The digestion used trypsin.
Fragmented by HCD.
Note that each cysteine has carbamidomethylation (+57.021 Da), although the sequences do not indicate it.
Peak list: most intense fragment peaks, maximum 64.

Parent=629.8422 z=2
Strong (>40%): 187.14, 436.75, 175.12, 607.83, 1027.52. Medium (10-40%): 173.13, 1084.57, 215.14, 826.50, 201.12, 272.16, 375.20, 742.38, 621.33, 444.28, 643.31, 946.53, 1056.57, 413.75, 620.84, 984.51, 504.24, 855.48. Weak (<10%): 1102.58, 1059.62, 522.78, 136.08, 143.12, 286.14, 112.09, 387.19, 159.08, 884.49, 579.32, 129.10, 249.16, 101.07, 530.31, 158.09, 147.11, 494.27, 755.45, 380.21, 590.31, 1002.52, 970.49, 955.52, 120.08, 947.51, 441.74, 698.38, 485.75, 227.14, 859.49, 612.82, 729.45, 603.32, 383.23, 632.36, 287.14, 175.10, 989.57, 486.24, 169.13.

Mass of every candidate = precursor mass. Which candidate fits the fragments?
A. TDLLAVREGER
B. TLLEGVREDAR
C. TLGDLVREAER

Final answer: C, TLGDLVREAER.

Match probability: 99%
Peaks accounted for:
y1 +R	175.12
y3 +AE	375.20
y4 +E	504.24
y6^2+ +VR	380.21
y7^2+ +L	436.75
y8^2+ +D	494.27
y9^2+ +G	522.78
y10^2+ +L	579.32
b2 +TL	215.14
b3 +G	272.16
b4 +D	387.19
b7 +LVR	755.45
b8 +E	884.49
b9 +A	955.52
b10 +E	1084.57
y1-NH3	158.09
y2-NH3	287.14
y4-H2O	486.24
y5-NH3	643.31
y6-NH3	742.38
y7-NH3	855.48
y8-NH3	970.49
y8-NH3^2+	485.75
y9-NH3	1027.52
a2	187.14
a10	1056.57
prec-H2O^2+	620.84
prec-NH3^2+	621.33
int. LGD	286.14
imm R-NH3	112.09